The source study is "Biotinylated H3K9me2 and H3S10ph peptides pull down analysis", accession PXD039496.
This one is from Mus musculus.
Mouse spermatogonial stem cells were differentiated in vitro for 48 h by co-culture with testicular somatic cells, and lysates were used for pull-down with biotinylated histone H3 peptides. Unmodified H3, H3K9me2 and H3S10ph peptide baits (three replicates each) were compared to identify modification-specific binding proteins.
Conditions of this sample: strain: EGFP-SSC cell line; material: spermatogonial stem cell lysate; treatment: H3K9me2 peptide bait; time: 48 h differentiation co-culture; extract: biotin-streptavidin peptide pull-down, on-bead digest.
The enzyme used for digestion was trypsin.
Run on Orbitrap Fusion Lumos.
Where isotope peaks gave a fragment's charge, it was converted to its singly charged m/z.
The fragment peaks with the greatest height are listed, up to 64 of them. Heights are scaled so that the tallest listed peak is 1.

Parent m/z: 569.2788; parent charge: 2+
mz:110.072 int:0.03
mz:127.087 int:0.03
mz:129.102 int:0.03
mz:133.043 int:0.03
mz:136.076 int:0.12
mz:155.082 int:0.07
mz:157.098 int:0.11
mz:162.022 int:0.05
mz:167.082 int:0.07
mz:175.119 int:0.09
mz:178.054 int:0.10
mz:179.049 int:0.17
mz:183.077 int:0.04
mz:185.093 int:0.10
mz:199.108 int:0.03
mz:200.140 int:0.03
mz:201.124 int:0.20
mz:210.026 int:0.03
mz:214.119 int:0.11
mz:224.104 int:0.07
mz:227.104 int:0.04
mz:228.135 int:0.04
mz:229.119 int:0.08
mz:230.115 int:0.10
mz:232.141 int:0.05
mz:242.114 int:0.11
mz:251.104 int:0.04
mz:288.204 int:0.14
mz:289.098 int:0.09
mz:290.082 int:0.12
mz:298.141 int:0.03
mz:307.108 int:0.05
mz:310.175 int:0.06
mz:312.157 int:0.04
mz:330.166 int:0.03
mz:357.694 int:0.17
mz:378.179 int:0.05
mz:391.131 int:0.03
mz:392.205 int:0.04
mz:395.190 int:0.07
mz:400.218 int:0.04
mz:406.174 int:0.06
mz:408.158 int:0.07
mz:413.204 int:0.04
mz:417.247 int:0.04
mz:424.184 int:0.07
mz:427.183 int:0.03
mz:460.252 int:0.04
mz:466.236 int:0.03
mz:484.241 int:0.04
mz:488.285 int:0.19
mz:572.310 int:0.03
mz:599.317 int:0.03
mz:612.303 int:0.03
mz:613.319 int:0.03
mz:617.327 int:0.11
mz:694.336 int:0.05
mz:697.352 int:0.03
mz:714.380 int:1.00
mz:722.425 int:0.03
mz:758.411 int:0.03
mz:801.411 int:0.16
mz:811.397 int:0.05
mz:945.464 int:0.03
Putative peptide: [-17.0265]-QAGPSPEAELR
Conf.: 99%
Mods: cyclisation to pyroglutamate on the N-terminus
Molecular formula: C48H76N14O18
Backbone bonds with an ion: 8 of 10
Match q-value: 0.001
Precursor neutral mass: 1136.543 Da
Order taken from the database: Q1-A2, G3-P4
Fragment assignments: 714.380 [y6] | 488.285 [y4] | 357.694 [y6(2+)] | 801.411 [y7] | 288.204 [y2] | 617.327 [y5] | 157.098 [int(PS-CO)] | 242.114 [int(GPS)] | 185.093 [int(PS)] | 175.119 [y1] | 167.082 [int(PS-H2O)] | 155.082 [a2] | 224.104 [int(GPS-H2O)] | 424.184 [b5] | 406.174 [b5-H2O] | 392.205 [y7-H2O(2+)] | 227.104 [int(PE)] | 417.247 [y3] | 400.218 [y3-NH3] | 183.077 [b2] | 697.352 [y6-NH3] | 427.183 [int(PEAE)] | 199.108 [int(PE-CO)] | 599.317 [y5-H2O] | 298.141 [int(PEA)]